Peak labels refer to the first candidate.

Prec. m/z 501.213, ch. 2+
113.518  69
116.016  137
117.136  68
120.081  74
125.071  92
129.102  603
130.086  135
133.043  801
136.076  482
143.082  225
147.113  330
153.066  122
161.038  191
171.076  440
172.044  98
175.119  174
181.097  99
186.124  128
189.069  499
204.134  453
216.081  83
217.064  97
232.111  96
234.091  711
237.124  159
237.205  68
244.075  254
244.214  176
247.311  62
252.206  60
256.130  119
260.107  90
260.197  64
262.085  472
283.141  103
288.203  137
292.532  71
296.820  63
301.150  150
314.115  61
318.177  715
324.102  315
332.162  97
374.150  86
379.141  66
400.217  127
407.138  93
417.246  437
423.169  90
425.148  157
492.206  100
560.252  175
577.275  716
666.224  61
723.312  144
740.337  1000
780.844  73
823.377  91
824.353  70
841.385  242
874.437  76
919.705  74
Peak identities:
147.113 y1
204.134 y2
318.177 y3
417.246 y4
577.275 y5
740.337 y6
841.385 y7
262.085 b2
425.148 b3
129.102 y1-H2O
130.086 y1-NH3
186.124 y2-H2O
301.150 y3-NH3
400.217 y4-NH3
560.252 y5-NH3
723.312 y6-NH3
823.377 y7-H2O
824.353 y7-NH3
244.075 b2-H2O
407.138 b3-H2O
133.043 a1
234.091 a2
492.206 prec-H2O 2+
232.111 int(C(+57.02)V-CO)
260.107 int(C(+57.02)V)
324.102 int(YC(+57.02))
374.150 int(C(+57.02)VN)
423.169 int(YC(+57.02)V)
136.076 immonium Y
First choice: C(+57.02)TYC(+57.02)VNGK (firm, 99%)
Modifications: carbamidomethylation on C1 and carbamidomethylation on C4; Molecular formula: C40H64N12O14S2; Calculated mass: 1000.4106 Da; Matched intensity: 70%; Backbone bonds with an ion: 7 of 7; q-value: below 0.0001; From protein: EGF-like domain-containing protein (EHI_006980, A0A8U0WPN4); Protein's organism: Entamoeba histolytica

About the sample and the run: Sample origin: Entamoeba histolytica HM-1:IMSS. The sample: strain: HM-1:IMSS; material: trophozoites; genotype: HA-EhRacM overexpression; treatment: DSP crosslinking; medium: BIS medium; extract: anti-HA co-immunoprecipitation eluate. The peptides result from digestion with trypsin. Note that the instrument was Orbitrap Fusion Lumos.